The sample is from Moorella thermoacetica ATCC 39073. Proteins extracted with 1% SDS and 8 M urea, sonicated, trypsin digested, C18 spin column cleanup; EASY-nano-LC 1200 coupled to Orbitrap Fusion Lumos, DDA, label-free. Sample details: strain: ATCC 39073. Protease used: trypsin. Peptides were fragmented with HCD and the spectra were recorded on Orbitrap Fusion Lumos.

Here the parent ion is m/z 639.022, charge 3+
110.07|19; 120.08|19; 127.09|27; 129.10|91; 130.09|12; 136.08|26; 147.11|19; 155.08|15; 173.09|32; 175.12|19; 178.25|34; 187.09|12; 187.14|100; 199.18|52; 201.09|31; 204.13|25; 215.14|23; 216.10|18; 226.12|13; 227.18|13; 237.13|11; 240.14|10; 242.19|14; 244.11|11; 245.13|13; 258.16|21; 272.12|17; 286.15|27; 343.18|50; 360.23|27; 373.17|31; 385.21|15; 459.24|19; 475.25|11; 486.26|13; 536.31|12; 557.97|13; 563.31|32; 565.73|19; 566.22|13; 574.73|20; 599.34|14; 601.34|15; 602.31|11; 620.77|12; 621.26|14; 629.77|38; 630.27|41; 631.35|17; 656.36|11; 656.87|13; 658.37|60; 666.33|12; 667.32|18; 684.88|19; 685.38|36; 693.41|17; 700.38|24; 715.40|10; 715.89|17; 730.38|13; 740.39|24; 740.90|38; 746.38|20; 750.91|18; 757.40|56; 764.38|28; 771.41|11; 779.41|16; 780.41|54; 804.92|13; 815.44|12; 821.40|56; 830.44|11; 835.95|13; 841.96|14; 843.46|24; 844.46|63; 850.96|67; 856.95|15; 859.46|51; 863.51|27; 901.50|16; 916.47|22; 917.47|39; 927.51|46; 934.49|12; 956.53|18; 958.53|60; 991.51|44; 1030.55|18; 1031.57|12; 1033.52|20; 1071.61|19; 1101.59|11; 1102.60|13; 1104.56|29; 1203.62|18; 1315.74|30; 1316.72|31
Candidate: TIAEAIIVAHELQQGGHK
ID confidence: 99%
Lower-ranked matches: none
PTMs: none
Chemical formula: C84H139N25O26
Calculated mass: 1914.0323 Da
Matched intensity: 22%
Bonds covered: 10 of 17
Protein: Stage 0 sporulation protein A homolog (Moth_1295, Q2RIY0)
Species: Moorella thermoacetica
Precursor neutral mass: 1914.044 Da
Residues whose order the peaks leave open: T1-I2, H10-L12, Q13-H17
Matched peaks:
110.07 H immonium
129.10 y1-H2O
130.09 y1-NH3
147.11 y1
187.14 a2
215.14 b2
486.26 b5
599.34 b6
602.31 y11++
631.35 b12++
715.40 y13++
750.91 y14++
779.41 b15-NH3++
815.44 y15++
841.96 y16-H2O++
850.96 y16++
1033.52 y9
1104.56 y10
1203.62 y11
1316.72 y12
Apparently also in the isolation window: ILKEDPFIVLDRDGVGK [z=3] - y2 204.13, b2 227.18, y4 360.23, y5 475.25, b7 843.46, y8 859.46, y9 958.53, y10 1071.61, y12 1315.74